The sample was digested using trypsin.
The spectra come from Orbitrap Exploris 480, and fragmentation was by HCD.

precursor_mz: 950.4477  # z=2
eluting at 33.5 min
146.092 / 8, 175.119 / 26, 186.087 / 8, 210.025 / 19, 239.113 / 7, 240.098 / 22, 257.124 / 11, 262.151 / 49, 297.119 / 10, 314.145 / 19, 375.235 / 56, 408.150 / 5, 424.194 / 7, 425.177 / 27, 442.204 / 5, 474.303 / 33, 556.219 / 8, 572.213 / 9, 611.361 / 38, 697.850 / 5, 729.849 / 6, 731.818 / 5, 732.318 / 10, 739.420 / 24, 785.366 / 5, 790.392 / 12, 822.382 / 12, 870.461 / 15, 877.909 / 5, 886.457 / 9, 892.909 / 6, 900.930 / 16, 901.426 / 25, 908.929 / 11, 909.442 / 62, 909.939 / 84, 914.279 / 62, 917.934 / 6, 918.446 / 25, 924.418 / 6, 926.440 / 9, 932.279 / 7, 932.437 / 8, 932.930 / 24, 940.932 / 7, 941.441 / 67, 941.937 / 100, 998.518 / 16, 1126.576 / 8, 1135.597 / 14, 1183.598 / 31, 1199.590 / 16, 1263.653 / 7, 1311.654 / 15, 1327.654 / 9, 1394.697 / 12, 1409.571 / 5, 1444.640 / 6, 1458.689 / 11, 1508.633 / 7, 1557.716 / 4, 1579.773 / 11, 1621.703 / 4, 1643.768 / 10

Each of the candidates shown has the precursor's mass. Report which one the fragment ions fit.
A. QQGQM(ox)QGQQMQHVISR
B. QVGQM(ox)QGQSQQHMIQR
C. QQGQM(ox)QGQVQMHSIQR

Answer: A
Tally of matched b and y ions: 18 for A, 1 for B and 12 for C.

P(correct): 0.99
Assigned peaks:
| m/z | ion |
|---|---|
| 175.119 | y1 |
| 186.087 | QG internal |
| 239.113 | b2-H2O |
| 240.098 | b2-NH3 |
| 257.124 | b2 |
| 262.151 | y2 |
| 297.119 | b3-NH3 |
| 314.145 | b3 |
| 375.235 | y3 |
| 424.194 | b4-H2O |
| 425.177 | b4-NH3 |
| 442.204 | b4 |
| 474.303 | y4 |
| 572.213 | b5-NH3 |
| 611.361 | y5 |
| 697.850 | y12-CH4SO 2+ |
| 729.849 | y12 2+ |
| 739.420 | y6 |
| 785.366 | y13-NH3 2+ |
| 790.392 | y14-CH4SO 2+ |
| 822.382 | y14 2+ |
| 870.461 | y7 |
| 877.909 | y15-NH3 2+ |
| 918.446 | precursor-CH4SO 2+ |
| 941.441 | precursor-H2O 2+ |
| 941.937 | precursor-NH3 2+ |
| 998.518 | y8 |
| 1126.576 | y9 |
| 1183.598 | y10 |
| 1311.654 | y11 |
| 1394.697 | y12-CH4SO |
| 1409.571 | b12-NH3 |
| 1458.689 | y12 |
| 1508.633 | b13-NH3 |
| 1579.773 | y14-CH4SO |
| 1643.768 | y14 |